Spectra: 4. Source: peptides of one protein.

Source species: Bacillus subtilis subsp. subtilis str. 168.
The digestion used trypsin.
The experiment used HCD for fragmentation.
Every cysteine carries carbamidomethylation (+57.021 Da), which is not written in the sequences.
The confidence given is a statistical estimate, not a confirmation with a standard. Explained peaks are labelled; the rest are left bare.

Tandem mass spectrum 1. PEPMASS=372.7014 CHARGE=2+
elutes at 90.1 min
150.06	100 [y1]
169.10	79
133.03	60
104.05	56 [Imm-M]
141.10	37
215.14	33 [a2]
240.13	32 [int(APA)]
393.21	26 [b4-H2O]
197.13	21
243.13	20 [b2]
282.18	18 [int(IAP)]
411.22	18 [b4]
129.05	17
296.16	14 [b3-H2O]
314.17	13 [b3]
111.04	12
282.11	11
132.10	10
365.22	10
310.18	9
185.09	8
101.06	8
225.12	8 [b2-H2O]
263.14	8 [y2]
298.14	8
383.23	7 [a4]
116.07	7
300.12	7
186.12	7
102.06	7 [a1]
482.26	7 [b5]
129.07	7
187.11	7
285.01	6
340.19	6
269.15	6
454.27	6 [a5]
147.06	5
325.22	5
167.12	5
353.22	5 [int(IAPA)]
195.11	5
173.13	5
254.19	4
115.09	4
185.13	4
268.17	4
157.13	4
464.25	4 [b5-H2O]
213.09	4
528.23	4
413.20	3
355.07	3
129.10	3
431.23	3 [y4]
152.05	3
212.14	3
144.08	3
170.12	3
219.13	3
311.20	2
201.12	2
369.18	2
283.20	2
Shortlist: {"EIAPALM": "very likely"}

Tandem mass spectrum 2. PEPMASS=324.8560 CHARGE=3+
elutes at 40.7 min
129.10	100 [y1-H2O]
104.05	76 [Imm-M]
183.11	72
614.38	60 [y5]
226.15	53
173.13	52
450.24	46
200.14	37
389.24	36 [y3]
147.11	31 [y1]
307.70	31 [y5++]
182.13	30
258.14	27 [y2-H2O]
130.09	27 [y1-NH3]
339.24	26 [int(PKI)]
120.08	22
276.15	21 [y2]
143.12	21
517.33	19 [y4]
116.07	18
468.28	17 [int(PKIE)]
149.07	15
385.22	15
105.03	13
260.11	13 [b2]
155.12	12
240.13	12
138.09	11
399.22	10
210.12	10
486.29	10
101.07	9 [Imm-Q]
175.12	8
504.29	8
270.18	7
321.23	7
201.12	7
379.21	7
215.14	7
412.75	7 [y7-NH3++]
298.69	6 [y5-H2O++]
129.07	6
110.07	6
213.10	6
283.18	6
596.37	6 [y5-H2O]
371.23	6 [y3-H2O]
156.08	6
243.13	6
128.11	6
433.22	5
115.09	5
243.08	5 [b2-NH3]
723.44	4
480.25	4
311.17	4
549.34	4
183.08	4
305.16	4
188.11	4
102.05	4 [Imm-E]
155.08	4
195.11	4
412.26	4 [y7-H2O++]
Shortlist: {"MQVPKIEK": "near certain"}

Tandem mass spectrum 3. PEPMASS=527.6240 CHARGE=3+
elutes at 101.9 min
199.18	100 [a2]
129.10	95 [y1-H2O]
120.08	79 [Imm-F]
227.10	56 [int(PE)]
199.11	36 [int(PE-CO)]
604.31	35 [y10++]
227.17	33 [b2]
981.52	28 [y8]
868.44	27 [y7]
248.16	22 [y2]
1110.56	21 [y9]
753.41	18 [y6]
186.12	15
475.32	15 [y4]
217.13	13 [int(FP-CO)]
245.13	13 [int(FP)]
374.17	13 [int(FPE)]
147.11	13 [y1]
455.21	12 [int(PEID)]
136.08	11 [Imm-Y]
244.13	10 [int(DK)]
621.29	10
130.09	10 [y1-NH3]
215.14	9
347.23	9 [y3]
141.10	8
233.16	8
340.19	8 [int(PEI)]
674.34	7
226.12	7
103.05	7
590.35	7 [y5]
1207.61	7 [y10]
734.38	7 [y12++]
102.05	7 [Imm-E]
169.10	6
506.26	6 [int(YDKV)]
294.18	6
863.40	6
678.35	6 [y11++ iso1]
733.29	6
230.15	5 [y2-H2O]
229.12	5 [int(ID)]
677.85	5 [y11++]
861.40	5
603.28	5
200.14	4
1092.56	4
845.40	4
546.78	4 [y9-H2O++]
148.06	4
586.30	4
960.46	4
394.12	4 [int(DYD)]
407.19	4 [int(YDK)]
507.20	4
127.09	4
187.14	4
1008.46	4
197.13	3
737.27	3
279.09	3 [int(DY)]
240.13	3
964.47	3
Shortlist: {"LIFPEIDYDKVTK": "near certain"}

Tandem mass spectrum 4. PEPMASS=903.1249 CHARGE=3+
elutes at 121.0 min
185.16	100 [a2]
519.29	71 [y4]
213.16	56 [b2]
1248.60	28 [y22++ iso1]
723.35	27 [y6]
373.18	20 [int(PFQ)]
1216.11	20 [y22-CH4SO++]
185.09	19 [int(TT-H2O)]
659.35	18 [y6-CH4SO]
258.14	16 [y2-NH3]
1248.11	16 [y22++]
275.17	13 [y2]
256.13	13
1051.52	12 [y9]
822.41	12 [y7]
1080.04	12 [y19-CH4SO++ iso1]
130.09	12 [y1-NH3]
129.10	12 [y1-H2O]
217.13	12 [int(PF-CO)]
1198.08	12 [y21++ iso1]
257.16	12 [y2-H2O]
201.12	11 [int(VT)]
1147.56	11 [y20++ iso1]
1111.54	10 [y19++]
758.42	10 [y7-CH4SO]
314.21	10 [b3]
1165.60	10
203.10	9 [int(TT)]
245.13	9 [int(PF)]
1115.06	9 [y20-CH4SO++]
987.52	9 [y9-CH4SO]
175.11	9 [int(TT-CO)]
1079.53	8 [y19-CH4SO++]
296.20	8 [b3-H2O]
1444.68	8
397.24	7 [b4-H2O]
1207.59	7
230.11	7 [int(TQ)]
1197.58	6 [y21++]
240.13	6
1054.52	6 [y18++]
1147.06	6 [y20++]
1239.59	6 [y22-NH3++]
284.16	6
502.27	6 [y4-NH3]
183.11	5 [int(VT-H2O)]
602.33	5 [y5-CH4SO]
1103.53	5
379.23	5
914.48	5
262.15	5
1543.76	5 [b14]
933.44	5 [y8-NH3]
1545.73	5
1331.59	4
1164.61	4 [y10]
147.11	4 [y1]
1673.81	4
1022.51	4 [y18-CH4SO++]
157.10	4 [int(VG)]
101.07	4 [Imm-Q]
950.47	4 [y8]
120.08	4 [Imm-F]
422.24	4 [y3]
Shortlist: {"IVTTANTDEEARELLTQVGM(+15.99)PFQK": "near certain"}

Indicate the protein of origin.
Large ribosomal subunit protein uL5 (rplE, P12877).

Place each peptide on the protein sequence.
EIAPALM (11-17), MQVPKIEK (26-33), LIFPEIDYDKVTK (136-148), IVTTANTDEEARELLTQVGMPFQK (156-179).

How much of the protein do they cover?
52 of 179 amino acid residues (29%).